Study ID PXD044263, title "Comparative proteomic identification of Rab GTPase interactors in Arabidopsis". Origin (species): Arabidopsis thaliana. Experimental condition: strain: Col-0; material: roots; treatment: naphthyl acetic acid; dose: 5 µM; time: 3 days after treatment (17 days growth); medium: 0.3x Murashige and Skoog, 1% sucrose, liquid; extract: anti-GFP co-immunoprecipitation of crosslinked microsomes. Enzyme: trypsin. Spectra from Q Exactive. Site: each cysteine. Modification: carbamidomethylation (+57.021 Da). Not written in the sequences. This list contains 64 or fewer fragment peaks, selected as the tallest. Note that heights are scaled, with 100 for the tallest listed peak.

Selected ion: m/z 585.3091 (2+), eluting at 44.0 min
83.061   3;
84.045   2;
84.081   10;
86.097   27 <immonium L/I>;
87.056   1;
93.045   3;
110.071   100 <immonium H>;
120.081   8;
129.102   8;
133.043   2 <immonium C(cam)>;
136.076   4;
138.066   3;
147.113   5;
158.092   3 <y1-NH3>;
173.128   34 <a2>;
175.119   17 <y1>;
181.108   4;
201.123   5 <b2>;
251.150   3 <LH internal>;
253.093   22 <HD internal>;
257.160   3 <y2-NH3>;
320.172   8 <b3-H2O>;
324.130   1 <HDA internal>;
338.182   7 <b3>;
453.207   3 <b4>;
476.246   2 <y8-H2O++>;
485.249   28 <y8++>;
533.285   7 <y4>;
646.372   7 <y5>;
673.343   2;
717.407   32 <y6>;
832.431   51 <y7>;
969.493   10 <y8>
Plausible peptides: {"SLHDALCVVR": "99%"}
Elemental formula: C49H84N16O15S | Error: +1.2 ppm | Explained intensity: 88% | Backbone bonds with an ion: 6 of 9 | Observed mass: 1168.604 Da | Order taken from the database: S1-L2, C7-V9